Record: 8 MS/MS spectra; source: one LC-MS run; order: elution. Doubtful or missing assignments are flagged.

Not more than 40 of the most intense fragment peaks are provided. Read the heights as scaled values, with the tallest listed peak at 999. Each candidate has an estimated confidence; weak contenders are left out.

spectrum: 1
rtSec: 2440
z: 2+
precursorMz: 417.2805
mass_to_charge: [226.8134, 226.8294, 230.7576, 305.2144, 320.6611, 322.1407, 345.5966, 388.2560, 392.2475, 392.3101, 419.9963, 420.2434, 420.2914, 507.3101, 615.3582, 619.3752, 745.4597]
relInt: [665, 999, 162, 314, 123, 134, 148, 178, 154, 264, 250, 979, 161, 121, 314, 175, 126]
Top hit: none found

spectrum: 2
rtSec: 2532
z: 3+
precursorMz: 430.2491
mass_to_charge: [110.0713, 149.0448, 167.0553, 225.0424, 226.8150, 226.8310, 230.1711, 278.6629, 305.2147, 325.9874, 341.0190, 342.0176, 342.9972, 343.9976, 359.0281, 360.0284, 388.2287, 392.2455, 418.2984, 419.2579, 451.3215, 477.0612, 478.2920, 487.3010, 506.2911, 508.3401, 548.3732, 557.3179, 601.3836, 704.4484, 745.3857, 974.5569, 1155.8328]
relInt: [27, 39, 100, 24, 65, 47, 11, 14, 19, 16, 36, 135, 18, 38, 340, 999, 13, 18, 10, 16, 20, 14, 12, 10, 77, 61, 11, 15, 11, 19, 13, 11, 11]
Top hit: no peptide assigned

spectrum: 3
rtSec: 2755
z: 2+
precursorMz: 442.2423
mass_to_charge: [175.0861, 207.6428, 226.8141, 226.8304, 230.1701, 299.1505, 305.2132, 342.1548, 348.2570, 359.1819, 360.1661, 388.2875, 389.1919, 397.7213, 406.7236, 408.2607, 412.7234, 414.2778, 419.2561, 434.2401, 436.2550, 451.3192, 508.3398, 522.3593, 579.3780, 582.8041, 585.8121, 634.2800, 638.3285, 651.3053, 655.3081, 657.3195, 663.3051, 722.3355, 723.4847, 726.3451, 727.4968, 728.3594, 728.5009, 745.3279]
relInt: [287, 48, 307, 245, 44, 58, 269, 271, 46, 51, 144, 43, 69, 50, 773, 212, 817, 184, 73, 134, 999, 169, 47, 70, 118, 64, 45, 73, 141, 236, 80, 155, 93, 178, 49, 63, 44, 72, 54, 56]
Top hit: unknown

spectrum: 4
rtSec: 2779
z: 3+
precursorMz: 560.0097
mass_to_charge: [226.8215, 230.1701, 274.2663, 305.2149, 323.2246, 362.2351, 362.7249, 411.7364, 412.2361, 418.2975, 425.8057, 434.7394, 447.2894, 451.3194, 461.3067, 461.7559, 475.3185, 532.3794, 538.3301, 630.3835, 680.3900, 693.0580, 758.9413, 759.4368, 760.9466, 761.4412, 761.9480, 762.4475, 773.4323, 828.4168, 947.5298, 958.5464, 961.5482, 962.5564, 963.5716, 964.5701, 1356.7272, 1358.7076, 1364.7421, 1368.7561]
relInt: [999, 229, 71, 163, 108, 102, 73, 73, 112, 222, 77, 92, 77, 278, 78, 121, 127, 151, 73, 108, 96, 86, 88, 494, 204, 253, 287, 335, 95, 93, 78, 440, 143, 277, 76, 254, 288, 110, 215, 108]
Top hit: unassigned

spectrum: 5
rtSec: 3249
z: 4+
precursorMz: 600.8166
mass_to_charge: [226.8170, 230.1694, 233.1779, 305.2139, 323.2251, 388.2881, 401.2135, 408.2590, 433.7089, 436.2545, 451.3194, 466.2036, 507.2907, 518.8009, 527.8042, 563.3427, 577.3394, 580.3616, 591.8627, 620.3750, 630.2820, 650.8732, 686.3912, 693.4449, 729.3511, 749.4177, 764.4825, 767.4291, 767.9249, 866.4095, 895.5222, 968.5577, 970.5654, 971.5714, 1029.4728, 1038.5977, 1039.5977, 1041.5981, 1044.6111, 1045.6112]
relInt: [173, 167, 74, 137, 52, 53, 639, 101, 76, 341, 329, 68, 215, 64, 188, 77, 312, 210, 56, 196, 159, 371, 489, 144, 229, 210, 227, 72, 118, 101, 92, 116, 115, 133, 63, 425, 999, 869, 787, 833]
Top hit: none found

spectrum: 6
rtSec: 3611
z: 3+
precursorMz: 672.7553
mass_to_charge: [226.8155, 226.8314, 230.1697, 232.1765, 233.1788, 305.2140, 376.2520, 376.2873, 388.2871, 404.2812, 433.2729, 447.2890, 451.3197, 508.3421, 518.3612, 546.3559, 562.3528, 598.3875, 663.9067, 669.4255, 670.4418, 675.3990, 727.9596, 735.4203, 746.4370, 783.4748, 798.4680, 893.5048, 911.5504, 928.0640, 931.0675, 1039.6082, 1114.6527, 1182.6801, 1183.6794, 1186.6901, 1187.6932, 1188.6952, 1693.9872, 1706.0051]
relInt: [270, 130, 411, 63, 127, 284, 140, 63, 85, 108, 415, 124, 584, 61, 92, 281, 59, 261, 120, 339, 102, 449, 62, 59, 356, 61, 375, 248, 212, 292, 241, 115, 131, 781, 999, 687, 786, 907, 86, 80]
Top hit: [TMTpro]-GTVSK[TMTpro]EELLK[TMTpro] (very low); else [TMTpro]-ISTELK[TMTpro]GVEK[TMTpro] (very low)
More than one sequence is compatible with the scan.
Marked peaks under the best match:
451.3197,y1
305.2140,intact tag
727.9596,y7(2+)
783.4748,b9(2+)
562.3528,b3
Probably mixed in: [TMTpro]-AAVEAFK[TMTpro] [z=2] - b2 447.2890, b3 546.3559, y2 598.3875, y3 669.4255, b4 675.3990, b5 746.4370, y4 798.4680, b6 893.5048

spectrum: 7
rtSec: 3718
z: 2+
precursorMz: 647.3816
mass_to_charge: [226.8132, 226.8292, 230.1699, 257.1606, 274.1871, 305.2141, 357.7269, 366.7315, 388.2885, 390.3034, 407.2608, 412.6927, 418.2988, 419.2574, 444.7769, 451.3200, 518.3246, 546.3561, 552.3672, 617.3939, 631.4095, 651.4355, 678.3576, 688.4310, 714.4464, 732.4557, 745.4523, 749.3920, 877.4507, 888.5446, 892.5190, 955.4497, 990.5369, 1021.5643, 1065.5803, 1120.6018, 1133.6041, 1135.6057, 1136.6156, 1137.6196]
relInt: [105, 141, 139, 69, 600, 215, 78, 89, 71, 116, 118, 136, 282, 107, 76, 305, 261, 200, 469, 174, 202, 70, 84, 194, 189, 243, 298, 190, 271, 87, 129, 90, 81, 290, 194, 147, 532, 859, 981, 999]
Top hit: [TMTpro]-LQAAGFQVR (fairly high)
Modified residues: a TMTpro tag on the N-terminus | Chemical formula: C52[13C]7H97N15[15N]2O15 | From protein: Phytoene dehydrogenase (B9G79_10360, A0A1Z3N937) | Order not shown by the fragments: V8-R9
Marked peaks:
274.1871,y2
745.4523,b5
418.2988,b1
305.2141,intact tag
546.3561,b2
688.4310,b4
617.3939,b3
892.5190,b6
390.3034,a1
257.1606,y2-NH3
Probably mixed in: [TMTpro]-NVLTVGASENVTK[TMTpro] [z=3] - y1 451.3200, b2 518.3246, y2 552.3672, b3 631.4095, y3 651.4355, b4 732.4557, b6 888.5446

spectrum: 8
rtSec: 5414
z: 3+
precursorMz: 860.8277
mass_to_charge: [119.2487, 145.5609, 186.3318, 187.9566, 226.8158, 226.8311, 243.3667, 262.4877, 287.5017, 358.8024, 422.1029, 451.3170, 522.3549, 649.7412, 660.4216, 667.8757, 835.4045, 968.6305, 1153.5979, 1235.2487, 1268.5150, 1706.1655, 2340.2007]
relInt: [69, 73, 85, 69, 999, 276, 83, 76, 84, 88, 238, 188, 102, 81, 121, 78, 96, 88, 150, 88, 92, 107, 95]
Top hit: unassigned

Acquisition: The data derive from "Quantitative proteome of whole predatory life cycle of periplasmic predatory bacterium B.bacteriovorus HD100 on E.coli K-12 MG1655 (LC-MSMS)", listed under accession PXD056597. Sampled organism(s): Bdellovibrio bacteriovorus HD100. Sample details: strain: HD100 and K-12 MG1655; material: cell pellet; genotype: wild type; medium: Ca/HEPES buffer. Proteins were cut into peptides with trypsin. Instrument = Orbitrap Fusion Lumos.